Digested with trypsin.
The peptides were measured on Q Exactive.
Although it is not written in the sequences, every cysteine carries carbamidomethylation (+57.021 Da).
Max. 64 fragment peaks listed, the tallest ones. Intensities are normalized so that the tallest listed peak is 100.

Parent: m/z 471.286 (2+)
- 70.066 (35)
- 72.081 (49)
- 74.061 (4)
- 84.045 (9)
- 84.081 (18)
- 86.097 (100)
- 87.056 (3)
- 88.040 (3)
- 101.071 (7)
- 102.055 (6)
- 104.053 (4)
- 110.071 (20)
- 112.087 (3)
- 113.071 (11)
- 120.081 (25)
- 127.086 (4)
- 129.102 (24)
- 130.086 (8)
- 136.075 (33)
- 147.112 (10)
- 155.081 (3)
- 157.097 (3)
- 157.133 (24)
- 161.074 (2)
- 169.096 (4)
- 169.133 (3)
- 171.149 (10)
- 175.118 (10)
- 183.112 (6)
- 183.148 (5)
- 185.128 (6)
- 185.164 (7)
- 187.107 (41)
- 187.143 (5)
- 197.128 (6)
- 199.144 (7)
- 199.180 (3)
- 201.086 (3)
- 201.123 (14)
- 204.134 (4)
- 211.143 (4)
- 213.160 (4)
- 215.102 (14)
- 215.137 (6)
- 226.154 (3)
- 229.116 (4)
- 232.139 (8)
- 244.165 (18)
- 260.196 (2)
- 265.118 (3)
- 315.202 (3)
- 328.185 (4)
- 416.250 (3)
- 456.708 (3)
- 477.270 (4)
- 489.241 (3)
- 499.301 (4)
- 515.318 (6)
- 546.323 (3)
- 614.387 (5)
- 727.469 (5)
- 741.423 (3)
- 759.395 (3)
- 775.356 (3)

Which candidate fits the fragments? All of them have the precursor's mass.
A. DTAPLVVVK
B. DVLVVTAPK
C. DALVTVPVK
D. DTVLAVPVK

Select B (DVLVVTAPK).

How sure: 99%
Matched peaks:
| m/z | ion |
|---|---|
| 86.097 | Imm-L/I |
| 72.081 | Imm-V |
| 187.107 | a2 |
| 70.066 | Imm-P |
| 129.102 | y1-18 |
| 84.081 | Imm-K-17 |
| 244.165 | y2 |
| 201.123 | int(VT) |
| 215.102 | b2 |
| 147.112 | y1 |
| 171.149 | int(VV-28) |
| 130.086 | y1-17 |
| 199.144 | int(VV) |
| 185.164 | int(VL-28) |
| 183.112 | int(VT-18) |
| 515.318 | y5 |
| 727.469 | y7 |
| 614.387 | y6 |
| 213.160 | int(VL) |
| 328.185 | b3 |
| 169.096 | int(AP) |
| 74.061 | Imm-T |
| 416.250 | y4 |
| 315.202 | y3 |
| 226.154 | y2-18 |
| 88.040 | a1 |